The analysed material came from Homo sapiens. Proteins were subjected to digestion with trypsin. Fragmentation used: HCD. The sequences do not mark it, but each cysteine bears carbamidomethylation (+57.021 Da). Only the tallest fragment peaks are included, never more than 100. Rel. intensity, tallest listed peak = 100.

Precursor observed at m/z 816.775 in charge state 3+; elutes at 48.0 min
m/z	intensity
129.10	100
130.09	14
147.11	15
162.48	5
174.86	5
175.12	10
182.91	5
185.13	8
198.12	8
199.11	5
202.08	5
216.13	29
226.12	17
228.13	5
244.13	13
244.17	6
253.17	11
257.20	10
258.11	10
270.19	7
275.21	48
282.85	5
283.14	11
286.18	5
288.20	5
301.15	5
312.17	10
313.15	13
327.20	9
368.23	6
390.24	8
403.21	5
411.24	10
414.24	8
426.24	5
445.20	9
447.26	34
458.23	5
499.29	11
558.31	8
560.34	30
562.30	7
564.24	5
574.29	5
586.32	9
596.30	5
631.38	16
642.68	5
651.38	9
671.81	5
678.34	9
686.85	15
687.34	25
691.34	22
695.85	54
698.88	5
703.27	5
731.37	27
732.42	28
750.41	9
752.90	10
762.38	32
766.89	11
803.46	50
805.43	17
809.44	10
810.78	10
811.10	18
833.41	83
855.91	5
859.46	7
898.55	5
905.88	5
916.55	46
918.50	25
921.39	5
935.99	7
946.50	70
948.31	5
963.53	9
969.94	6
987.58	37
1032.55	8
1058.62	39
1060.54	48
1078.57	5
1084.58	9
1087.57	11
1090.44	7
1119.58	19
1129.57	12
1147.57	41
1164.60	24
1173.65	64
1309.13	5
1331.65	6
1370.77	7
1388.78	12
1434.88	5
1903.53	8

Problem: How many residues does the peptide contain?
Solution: 23 residues in total.

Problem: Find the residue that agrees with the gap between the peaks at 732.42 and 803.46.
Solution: The residue mass of alanine (A) is 71.04, which matches the gap of 71.04.

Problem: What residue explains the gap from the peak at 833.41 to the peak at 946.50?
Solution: Observed difference: 113.09. Matching residue: leucine or isoleucine (L/I). Residue mass: 113.08.

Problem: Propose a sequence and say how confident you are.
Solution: LREYEAALNSKDAALATALGDKK
ID confidence: 99%

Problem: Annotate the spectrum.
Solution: 147.11: y1; 275.21: y2; 390.24: y3; 447.26: y4; 560.34: y5; 631.38: y6; 732.42: y7; 803.46: y8; 916.55: y9; 987.58: y10; 1058.62: y11; 1173.65: y12; 651.38: y13 2+; 1388.78: y14; 270.19: b2; 562.30: b4; 691.34: b5; 762.38: b6; 833.41: b7; 946.50: b8; 1060.54: b9; 1147.57: b10; 574.29: b10 2+; 695.85: b12 2+; 731.37: b13 2+; 766.89: b14 2+; 1087.57: b21 2+; 129.10: y1-H2O; 130.09: y1-NH3; 257.20: y2-H2O; 1370.77: y14-H2O; 253.17: b2-NH3; 1129.57: b10-H2O; 686.85: b12-H2O 2+; 687.34: b12-NH3 2+; 935.99: b18-H2O 2+; 918.50: a8; 1032.55: a9; 1119.58: a10; 810.78: precursor-H2O 3+; 811.10: precursor-NH3 3+; 185.13: internal AL; 198.12: internal SK-H2O; 202.08: internal NS; 216.13: internal SK; 228.13: internal LN; 244.13: internal KD; 258.11: internal DAA; 286.18: internal LAT; 301.15: internal GDK; 327.20: internal AALA; 414.24: internal LGDK; 445.20: internal NSKD

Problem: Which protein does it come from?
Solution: Lamin-B1 (LMNB1, P20700), residues 135 to 157.

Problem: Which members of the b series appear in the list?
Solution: b2, b4, b5, b6, b7, b8, b9, b10, b12, b13, b14 and b21.

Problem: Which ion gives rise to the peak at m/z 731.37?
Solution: m/z 731.37: b13 2+, the first 13 residues (LREYEAALNSKDA), charge 2+.